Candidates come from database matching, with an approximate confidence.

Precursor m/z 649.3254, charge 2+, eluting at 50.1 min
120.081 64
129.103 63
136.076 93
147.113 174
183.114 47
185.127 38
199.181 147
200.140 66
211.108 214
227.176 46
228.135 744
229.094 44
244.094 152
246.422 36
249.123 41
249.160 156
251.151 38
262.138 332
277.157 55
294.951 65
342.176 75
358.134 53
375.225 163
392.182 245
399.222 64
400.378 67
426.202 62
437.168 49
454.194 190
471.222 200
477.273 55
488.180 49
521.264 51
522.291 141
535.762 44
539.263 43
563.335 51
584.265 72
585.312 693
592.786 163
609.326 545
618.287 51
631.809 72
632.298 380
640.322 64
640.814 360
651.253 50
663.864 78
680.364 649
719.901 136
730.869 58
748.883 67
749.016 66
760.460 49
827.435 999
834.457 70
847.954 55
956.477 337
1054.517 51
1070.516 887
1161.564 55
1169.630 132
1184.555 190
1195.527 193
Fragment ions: 147.113 [y1 +K], 262.138 [y2 +D], 375.225 [y3 +I], 522.291 [y4 +F], 609.326 [y5 +S], 680.364 [y6 +A], 827.435 [y7 +F], 956.477 [y8 +Q[Deamidated]], 1070.516 [y9 +N], 535.762 [y9(2+)], 1184.555 [y10 +N], 592.786 [y10(2+)], 228.135 [b2 +LN], 342.176 [b3 +N], 471.222 [b4 +Q[Deamidated]], 618.287 [b5 +F], 129.103 [y1-18], 584.265 [y10-17(2+)], 211.108 [b2-17], 454.194 [b4-17], 200.140 [a2], 640.322 [precursor-18(2+)], 640.814 [precursor-17(2+)], 229.094 [int. NN], 244.094 [int. NQ[Deamidated]], 358.134 [int. NNQ[Deamidated]], 120.081 [Imm-F]
Sequences that fit:
1. LNNQ[Deamidated]FASFIDK, firm, 99%
Mass error: +0.9 ppm
Bond coverage: 10 of 10
Measured neutral mass: 1296.636 Da
Stretches of unproven order: none

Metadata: Sample organism: Homo sapiens. Which fragmentation method? HCD.